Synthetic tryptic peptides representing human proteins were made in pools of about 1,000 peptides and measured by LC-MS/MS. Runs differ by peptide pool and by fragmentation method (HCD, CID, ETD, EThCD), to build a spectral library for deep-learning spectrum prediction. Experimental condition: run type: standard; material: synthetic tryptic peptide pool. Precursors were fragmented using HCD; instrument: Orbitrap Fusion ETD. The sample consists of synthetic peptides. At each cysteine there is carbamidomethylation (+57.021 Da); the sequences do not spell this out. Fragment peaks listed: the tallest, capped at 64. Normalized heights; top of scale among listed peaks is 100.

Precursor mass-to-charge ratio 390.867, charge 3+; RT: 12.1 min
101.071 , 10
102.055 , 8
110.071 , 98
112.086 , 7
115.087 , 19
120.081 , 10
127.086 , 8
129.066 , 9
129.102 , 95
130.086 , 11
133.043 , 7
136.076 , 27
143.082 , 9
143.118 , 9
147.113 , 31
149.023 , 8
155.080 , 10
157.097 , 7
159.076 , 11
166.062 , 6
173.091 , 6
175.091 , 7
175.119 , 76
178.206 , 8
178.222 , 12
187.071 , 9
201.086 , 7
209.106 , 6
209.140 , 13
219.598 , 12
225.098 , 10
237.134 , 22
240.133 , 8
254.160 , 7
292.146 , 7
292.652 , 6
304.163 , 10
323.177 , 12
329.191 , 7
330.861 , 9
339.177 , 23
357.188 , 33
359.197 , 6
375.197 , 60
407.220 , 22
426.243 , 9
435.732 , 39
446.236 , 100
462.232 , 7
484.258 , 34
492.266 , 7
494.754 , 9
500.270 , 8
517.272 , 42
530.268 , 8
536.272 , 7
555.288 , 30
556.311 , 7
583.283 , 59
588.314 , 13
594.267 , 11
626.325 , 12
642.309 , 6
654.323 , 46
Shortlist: {"ERAPEAAAAER": "99%"}
Molecular formula: C47H79N17O18 | Theoretical neutral mass: 1169.5789 Da | Intensity explained: 43% | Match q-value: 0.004
Peak identities: a1 102.055 | R-NH3 immonium 112.086 | y1 175.119 | b5++ 292.146 | y2 304.163 | a3 329.191 | b3-H2O 339.177 | b3 357.188 | y3 375.197 | y4 446.236 | y5 517.272 | a5 555.288 | b5 583.283 | y6 588.314 | a6 626.325 | b6 654.323